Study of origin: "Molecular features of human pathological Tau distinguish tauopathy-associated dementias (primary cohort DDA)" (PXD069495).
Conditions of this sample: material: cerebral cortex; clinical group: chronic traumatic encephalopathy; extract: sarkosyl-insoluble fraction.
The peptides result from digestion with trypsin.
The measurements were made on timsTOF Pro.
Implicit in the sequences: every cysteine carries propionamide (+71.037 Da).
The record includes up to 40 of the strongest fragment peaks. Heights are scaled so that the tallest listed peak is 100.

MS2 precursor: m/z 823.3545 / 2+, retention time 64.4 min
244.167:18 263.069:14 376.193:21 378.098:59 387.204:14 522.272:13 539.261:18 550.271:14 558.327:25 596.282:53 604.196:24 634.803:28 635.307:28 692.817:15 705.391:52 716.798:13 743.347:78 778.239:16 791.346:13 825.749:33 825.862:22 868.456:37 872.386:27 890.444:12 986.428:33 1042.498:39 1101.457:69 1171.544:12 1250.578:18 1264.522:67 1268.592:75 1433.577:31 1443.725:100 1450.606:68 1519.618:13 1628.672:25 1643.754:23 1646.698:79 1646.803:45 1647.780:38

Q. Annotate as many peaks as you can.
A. {"y2": 244.17, "y5": 558.33, "y6": 705.39, "y7": 868.46, "y8": 1042.50, "y9": 1171.54, "y10": 1268.59, "y10++": 634.80, "b2": 263.07, "b3": 378.10, "b5": 604.20, "b6": 778.24, "y10-H2O": 1250.58, "parent-CH4SO++": 791.35, "y10++ 13C": 635.31}

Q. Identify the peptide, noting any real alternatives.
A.
#1 M[+15.9949]DDPECYFNSLPK	99%